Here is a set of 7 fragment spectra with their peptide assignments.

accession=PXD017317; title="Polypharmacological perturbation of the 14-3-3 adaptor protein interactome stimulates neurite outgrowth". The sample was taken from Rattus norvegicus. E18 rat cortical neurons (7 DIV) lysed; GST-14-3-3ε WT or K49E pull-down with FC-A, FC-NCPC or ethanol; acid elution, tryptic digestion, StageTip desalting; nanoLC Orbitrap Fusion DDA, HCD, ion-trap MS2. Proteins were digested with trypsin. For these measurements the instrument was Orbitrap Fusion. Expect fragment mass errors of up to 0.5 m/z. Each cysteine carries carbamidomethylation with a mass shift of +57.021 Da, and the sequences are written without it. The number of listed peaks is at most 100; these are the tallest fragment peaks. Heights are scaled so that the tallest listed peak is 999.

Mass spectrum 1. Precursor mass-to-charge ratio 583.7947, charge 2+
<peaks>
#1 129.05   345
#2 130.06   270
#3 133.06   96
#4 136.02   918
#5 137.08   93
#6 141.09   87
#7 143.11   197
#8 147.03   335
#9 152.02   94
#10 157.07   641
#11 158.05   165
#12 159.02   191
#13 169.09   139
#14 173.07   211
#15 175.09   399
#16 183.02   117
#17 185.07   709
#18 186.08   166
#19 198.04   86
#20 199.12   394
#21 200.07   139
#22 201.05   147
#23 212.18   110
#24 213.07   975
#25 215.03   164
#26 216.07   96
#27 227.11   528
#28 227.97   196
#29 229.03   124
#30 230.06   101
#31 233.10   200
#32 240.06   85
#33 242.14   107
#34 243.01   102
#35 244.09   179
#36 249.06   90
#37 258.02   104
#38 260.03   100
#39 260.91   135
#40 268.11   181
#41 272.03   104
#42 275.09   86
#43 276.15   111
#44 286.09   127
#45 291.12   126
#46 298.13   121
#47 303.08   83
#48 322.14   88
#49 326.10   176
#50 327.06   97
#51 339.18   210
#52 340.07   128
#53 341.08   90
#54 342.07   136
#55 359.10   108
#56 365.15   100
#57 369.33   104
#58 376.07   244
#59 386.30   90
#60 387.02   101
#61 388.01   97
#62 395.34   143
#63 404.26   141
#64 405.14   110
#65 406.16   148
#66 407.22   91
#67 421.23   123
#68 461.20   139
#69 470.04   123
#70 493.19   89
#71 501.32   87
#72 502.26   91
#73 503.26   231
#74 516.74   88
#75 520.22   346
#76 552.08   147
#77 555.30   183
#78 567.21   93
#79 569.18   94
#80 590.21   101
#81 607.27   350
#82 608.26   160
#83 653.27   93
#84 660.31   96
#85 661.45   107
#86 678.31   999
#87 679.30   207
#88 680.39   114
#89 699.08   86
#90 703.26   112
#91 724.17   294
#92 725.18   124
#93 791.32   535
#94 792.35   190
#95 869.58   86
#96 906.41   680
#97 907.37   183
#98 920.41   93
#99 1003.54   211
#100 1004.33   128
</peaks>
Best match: YPDIASPTFR
Probability: 99%
Error: -1.6 ppm
Order taken from the database: P7-T8
Peak annotations: 175.09 = y1 +R, 322.14 = y2 +F, 520.22 = y4 +PT, 607.27 = y5 +S, 678.31 = y6 +A, 791.32 = y7 +I, 906.41 = y8 +D, 1003.54 = y9 +P, 376.07 = b3 +YPD, 157.07 = y1-H2O, 406.16 = y3-NH3, 503.26 = y4-NH3, 590.21 = y5-NH3, 660.31 = y6-H2O, 233.10 = a2, 461.20 = a4, 502.26 = y4-H2O or y9(2+), 608.26 = y5 isotope, 679.30 = y6 isotope, 792.35 = y7 isotope, 907.37 = y8 isotope

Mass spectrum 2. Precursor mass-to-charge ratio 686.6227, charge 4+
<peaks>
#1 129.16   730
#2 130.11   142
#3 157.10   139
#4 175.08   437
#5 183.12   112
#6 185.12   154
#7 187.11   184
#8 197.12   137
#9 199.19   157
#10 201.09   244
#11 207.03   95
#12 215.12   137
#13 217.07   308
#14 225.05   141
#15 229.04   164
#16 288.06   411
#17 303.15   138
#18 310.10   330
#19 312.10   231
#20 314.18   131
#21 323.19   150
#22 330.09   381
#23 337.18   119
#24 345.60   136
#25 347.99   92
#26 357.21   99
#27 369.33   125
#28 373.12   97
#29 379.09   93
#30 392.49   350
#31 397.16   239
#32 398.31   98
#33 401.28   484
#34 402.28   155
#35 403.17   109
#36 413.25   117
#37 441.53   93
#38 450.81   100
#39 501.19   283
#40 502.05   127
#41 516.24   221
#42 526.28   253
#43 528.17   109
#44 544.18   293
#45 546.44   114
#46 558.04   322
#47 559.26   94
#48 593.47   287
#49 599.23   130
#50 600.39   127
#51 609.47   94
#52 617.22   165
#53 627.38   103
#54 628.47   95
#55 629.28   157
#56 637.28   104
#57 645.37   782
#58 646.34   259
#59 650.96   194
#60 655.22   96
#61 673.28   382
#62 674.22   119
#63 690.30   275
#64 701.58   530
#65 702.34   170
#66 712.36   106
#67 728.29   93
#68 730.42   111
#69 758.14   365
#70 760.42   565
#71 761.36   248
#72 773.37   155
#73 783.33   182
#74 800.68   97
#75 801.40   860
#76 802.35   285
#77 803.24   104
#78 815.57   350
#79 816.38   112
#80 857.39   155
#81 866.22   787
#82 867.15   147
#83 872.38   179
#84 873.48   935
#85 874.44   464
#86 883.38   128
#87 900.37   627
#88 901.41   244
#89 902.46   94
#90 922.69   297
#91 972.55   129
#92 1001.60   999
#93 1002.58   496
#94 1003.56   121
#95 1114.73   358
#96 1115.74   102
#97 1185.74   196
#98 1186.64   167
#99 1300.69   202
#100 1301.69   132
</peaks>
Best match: TAHSFEQVLTDITDAIKLDSGVVKR
Probability: 99%
Error: +2.4 ppm
Order taken from the database: T1-H3, T10-D11, S20-V22
Peak annotations: 175.08 = y1 +R, 303.15 = y2 +K, 402.28 = y3 +V, 645.37 = y6 +SGV, 323.19 = y6(2+), 760.42 = y7 +D, 873.48 = y8 +L, 1001.60 = y9 +K, 1114.73 = y10 +I, 1185.74 = y11 +A, 593.47 = y11(2+), 1300.69 = y12 +D, 650.96 = y12(2+), 701.58 = y13(2+) +T, 758.14 = y14(2+) +I, 866.22 = y16(2+) +TD, 922.69 = y17(2+) +L, 972.55 = y18(2+) +V, 310.10 = b3 +TAH, 397.16 = b4 +S, 199.19 = b4(2+), 544.18 = b5 +F, 673.28 = b6 +E, 337.18 = b6(2+), 801.40 = b7 +Q, 401.28 = b7(2+), 900.37 = b8 +V, 450.81 = b8(2+), 157.10 = y1-H2O, 627.38 = y6-H2O, 655.22 = b6-H2O, 883.38 = b8-NH3, 516.24 = a5, 773.37 = a7, 501.19 = y4 or y9(2+), 558.04 = b10(2+) or y10(2+), 783.33 = b7-H2O or y21(3+), 815.57 = y15(2+) or b15(2+), 872.38 = a8 or b16(2+), 646.34 = y6 isotope, 674.22 = b6 isotope, 761.36 = y7 isotope, 802.35 = b7 isotope, 874.44 = y8 isotope, 901.41 = b8 isotope, 1002.58 = y9 isotope, 1115.74 = y10 isotope, 1186.64 = y11 isotope, 1301.69 = y12 isotope

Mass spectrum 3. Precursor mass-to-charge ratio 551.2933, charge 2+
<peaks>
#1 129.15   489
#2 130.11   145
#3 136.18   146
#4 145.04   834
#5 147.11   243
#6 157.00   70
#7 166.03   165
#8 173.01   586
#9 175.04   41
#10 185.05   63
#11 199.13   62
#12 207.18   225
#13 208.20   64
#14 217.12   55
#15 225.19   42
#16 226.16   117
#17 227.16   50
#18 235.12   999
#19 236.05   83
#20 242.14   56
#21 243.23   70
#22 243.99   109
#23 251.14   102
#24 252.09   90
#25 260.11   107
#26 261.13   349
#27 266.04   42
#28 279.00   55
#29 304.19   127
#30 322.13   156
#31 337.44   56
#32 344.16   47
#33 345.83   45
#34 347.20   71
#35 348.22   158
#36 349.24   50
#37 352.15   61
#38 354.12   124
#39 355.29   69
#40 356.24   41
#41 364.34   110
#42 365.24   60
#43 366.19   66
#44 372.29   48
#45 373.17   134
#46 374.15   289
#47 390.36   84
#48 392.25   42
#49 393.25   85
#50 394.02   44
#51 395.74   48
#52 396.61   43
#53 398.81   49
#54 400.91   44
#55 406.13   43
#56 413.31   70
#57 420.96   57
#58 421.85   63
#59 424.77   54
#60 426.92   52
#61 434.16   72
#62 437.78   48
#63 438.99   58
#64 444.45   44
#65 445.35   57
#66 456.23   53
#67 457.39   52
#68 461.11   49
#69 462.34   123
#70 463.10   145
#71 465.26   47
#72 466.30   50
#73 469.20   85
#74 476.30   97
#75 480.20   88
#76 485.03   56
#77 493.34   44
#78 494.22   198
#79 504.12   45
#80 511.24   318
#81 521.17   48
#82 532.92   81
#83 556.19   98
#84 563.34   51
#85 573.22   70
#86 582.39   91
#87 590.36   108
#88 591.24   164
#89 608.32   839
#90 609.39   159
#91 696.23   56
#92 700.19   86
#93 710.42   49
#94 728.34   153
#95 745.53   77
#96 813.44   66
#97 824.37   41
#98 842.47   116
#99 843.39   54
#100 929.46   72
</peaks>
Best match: TASPHPHLNK
Probability: 99%
Error: -0.6 ppm
Order taken from the database: T1-A2
Peak annotations: 147.11 = y1 +K, 261.13 = y2 +N, 374.15 = y3 +L, 511.24 = y4 +H, 608.32 = y5 +P, 373.17 = y6(2+) +H, 842.47 = y7 +P, 929.46 = y8 +S, 173.01 = b2 +TA, 260.11 = b3 +S, 494.22 = b5 +PH, 591.24 = b6 +P, 728.34 = b7 +H, 129.15 = y1-H2O, 590.36 = y5-H2O, 242.14 = b3-H2O, 573.22 = b6-H2O, 145.04 = a2, 813.44 = a8, 609.39 = y5 isotope, 843.39 = y7 isotope

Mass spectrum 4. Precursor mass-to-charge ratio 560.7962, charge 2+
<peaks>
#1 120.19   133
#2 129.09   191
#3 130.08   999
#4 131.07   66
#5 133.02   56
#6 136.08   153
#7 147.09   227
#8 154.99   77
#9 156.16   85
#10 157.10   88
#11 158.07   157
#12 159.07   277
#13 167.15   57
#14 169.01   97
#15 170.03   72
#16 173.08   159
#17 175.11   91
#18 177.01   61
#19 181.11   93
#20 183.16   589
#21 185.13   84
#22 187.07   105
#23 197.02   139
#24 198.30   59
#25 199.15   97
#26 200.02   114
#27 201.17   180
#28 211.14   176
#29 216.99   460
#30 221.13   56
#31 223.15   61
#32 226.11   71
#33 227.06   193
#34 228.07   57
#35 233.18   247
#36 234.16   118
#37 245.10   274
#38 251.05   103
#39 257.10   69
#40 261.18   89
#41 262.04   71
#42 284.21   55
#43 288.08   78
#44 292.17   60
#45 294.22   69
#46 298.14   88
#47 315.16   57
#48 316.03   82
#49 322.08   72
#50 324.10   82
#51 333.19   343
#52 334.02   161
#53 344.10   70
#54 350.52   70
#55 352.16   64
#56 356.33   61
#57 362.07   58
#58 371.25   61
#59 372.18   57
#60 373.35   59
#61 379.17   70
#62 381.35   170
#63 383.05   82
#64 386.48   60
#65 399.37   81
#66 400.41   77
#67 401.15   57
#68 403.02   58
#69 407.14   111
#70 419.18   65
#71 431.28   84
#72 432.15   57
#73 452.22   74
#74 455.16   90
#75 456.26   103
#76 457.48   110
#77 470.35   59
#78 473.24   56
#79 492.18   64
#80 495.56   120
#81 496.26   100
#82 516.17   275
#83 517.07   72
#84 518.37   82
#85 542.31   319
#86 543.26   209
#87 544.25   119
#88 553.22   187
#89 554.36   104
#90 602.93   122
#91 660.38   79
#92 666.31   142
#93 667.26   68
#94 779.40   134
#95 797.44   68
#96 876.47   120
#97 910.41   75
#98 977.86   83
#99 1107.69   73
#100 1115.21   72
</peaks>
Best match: EDSSEGIKKK
Probability: 98%
Error: +0.6 ppm
Order taken from the database: E5-G6, I7-K9
Peak annotations: 147.09 = y1 +K, 516.17 = y4 +IKK, 876.47 = y8, 496.26 = y9(2+) +D, 245.10 = b2 +ED, 419.18 = b4 +SS, 129.09 = y1-H2O, 130.08 = y1-NH3, 257.10 = y2-H2O, 227.06 = b2-H2O, 401.15 = b4-H2O, 216.99 = a2, 517.07 = y4 isotope

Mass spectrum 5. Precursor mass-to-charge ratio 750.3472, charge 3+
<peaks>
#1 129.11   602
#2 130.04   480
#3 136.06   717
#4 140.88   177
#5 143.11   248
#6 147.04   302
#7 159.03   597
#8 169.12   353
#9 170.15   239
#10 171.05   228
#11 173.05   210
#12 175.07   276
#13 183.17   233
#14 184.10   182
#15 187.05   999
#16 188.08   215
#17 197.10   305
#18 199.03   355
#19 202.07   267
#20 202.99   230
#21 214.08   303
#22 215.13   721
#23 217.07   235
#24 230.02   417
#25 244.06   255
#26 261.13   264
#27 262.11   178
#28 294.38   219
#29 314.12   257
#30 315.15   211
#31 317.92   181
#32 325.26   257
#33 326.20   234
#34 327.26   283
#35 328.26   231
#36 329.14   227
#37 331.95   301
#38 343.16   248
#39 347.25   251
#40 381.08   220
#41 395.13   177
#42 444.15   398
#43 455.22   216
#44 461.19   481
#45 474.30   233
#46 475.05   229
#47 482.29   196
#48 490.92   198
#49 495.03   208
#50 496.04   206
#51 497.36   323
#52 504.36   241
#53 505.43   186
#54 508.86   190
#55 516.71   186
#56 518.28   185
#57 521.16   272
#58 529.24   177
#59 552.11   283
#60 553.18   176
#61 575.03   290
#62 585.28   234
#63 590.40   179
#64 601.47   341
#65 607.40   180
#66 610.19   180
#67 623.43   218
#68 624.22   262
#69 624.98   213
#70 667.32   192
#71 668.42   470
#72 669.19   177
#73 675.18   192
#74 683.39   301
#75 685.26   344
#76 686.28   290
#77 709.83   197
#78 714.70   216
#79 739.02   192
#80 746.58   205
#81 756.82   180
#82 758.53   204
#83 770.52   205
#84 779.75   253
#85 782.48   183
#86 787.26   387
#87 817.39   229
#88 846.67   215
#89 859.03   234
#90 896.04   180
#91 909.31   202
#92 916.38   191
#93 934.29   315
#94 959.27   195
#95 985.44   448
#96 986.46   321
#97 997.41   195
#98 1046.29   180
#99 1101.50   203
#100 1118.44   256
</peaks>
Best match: QITLNDMESVDSEYYNSLK
Probability: 99%
Error: -0.3 ppm
Order taken from the database: Q1-T3, L4-D6, M7-S9, D11-S12, S17-L18
Peak annotations: 147.04 = y1 +K, 347.25 = y3 +SL, 461.19 = y4 +N, 624.22 = y5 +Y, 787.26 = y6 +Y, 916.38 = y7 +E, 1118.44 = y9 +DS, 343.16 = b3 +QIT, 685.26 = b6 +LND, 516.71 = b9(2+) +MES, 129.11 = y1-H2O, 214.08 = a2, 667.32 = b12(2+) or b6-H2O, 136.06 = imm. Y

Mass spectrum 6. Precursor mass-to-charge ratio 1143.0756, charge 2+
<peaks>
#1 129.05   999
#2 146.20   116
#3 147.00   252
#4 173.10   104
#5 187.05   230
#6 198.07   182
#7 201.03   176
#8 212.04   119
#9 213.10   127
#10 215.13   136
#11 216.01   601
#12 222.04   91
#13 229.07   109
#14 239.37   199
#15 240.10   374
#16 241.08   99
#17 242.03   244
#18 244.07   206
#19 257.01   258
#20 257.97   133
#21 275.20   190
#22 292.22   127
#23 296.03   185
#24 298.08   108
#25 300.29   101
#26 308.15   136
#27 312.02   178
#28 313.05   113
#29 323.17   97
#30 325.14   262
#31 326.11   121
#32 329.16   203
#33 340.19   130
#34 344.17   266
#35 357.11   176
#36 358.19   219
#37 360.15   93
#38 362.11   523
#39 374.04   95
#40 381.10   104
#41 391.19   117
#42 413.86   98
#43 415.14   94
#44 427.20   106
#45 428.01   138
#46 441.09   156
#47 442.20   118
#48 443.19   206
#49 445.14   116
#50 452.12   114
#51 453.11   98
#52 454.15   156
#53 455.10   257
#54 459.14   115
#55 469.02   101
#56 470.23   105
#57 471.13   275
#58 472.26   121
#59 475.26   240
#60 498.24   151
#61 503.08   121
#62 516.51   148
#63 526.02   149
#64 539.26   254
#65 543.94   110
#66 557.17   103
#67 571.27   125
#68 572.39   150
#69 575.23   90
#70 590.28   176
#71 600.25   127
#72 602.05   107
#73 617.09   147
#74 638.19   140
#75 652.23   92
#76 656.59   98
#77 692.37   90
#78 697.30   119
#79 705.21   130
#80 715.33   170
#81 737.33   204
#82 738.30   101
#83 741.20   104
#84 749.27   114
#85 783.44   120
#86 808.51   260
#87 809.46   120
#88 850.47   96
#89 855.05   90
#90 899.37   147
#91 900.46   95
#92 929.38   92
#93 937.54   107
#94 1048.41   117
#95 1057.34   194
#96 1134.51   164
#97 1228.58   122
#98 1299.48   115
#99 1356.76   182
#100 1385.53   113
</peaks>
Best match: KQTIENSQGAYQEAFDISKK
Probability: 99%
Error: +1.4 ppm
Order taken from the database: K1-Q2, N6-Q8, Y11-Q12
Peak annotations: 147.00 = y1 +K, 275.20 = y2 +K, 362.11 = y3 +S, 475.26 = y4 +I, 590.28 = y5 +D, 737.33 = y6 +F, 808.51 = y7 +A, 937.54 = y8 +E, 1228.58 = y10 +YQ, 1299.48 = y11 +A, 1356.76 = y12 +G, 257.01 = b2 +KQ, 358.19 = b3 +T, 471.13 = b4 +I, 600.25 = b5 +E, 929.38 = b8 +NSQ, 1057.34 = b10 +GA, 129.05 = y1-H2O, 344.17 = y3-H2O, 1048.41 = y9-NH3, 240.10 = b2-NH3, 340.19 = b3-H2O, 454.15 = b4-NH3, 697.30 = b6-NH3, 783.44 = b7-H2O, 229.07 = a2, 443.19 = a4, 738.30 = y6 isotope, 809.46 = y7 isotope

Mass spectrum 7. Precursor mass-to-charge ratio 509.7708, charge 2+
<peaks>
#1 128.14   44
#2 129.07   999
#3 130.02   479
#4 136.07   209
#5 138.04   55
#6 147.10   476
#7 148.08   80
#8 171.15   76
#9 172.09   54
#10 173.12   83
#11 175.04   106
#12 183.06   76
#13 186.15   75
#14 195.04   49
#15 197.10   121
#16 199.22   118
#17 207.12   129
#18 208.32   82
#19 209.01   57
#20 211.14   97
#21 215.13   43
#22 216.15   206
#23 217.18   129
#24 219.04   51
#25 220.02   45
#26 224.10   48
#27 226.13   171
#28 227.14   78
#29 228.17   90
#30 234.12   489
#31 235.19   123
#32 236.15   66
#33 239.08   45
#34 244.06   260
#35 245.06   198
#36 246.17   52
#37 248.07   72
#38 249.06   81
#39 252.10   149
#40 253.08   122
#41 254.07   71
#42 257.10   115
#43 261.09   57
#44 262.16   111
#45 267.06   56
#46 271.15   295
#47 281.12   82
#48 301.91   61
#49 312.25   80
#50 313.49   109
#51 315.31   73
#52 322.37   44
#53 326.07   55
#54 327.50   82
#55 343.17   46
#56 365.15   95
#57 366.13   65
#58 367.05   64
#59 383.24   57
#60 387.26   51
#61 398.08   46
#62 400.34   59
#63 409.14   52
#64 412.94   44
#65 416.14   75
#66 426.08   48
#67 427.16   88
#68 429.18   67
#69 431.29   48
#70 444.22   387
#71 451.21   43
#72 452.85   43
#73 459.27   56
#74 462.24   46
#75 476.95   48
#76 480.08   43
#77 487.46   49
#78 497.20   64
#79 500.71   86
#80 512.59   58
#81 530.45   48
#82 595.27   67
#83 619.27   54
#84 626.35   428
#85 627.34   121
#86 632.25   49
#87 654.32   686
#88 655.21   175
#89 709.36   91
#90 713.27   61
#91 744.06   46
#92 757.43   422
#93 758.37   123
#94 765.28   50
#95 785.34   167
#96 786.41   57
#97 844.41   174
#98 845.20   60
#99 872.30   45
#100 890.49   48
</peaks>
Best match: GRETPLMSK
Probability: 98%
Error: -0.7 ppm
Order taken from the database: G1-E3
Peak annotations: 147.10 = y1 +K, 234.12 = y2 +S, 365.15 = y3 +M, 343.17 = b3 +GRE, 444.22 = b4 +T, 271.15 = b5(2+) +P, 654.32 = b6 +L, 785.34 = b7 +M, 129.07 = y1-H2O, 216.15 = y2-H2O, 197.10 = b2-NH3, 326.07 = b3-NH3, 427.16 = b4-NH3, 186.15 = a2, 844.41 = a8, 500.71 = parent-H2O(2+), 655.21 = b6 isotope, 786.41 = b7 isotope